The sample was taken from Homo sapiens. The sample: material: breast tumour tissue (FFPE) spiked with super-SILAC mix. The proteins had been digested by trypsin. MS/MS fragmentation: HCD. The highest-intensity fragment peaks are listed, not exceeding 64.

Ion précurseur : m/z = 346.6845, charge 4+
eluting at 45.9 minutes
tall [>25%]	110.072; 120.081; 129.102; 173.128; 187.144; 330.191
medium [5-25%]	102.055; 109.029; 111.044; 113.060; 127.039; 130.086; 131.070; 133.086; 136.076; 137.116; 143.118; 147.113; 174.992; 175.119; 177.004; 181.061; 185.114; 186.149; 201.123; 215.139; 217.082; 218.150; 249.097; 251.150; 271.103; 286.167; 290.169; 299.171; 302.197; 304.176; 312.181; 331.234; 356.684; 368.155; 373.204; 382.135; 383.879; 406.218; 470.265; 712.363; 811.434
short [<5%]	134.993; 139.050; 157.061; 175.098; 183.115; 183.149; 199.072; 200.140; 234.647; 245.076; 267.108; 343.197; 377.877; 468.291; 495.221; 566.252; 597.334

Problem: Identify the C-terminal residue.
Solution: K = lysine.

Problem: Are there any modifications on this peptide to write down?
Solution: None to report.

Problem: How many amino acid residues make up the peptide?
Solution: 12 amino acid residues.

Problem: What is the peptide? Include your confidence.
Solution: {"DESLKVDEHLAK": "firm, 99%"}

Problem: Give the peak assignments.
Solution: 129.102 is y(1)-H2O, 110.072 is imm(H), 147.113 is y(1), 217.082 is a(2), 130.086 is y(1)-NH3, 218.150 is y(2), 712.363 is y(6), 102.055 is imm(E), 406.218 is y(7)(2+), 331.234 is y(3), 201.123 is y(2)-NH3, 382.135 is int(DEH), 290.169 is y(5)-H2O(2+), 811.434 is y(7), 299.171 is y(5)(2+), 470.265 is y(8)(2+), 356.684 is y(6)(2+), 200.140 is y(2)-H2O, 245.076 is b(2), 597.334 is y(5), 468.291 is y(4), 343.197 is int(KVD), 495.221 is int(DEHL), 234.647 is y(4)(2+)

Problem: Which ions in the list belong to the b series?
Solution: b2.

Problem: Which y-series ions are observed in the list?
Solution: y1, y2, y3, y4, y5, y6, y7 and y8.

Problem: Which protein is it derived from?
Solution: Annexin A3 (ANXA3, P12429), residues 165 to 176.

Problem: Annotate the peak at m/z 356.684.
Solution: The ion y(6)(2+) accounts for m/z 356.684: the last 6 residues (DEHLAK), charge 2+.